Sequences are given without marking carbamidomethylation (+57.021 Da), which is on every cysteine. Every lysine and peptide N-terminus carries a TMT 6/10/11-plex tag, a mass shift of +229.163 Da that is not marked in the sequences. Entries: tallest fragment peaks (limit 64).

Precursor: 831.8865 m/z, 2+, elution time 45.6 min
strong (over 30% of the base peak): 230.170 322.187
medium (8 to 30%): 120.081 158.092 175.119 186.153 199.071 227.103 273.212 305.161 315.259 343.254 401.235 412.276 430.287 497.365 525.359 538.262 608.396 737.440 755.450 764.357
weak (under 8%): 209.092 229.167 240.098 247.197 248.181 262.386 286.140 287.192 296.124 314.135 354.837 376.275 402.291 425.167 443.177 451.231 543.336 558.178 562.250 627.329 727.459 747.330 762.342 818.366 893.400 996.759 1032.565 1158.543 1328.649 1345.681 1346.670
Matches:
1) LS[Phospho]LM[Oxidation]EPESEFR (prob. 99%)
Calculated mass: 1661.7575 Da; Explained intensity: 60%; Protein match: Perilipin-1 (PLIN1, O60240); Neutral mass: 1661.758 Da
Labelled peaks:
imm F	120.081
y_1-NH3	158.092
y_1	175.119
tag ion	230.170
int. PES-H2O	296.124
y_2-NH3	305.161
int. PES	314.135
a_1	315.259
y_2	322.187
b_1	343.254
b_2-H3PO4	412.276
int. EPES	443.177
y_3	451.231
b_3-H3PO4	525.359
y_4	538.262
y_6-NH3	747.330
y_6	764.357
y_7	893.400

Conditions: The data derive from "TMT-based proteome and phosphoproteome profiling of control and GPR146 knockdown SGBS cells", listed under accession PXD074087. Sample species: Homo sapiens. Conditions of this sample: strain: SGBS; material: preadipocyte cells; extract: TiO2-enriched phosphopeptides; multiplexed conditions: control and GPR146 knockdown, 3 replicates each. Digestion protease: trypsin. Acquisition: HCD on Orbitrap Fusion Lumos.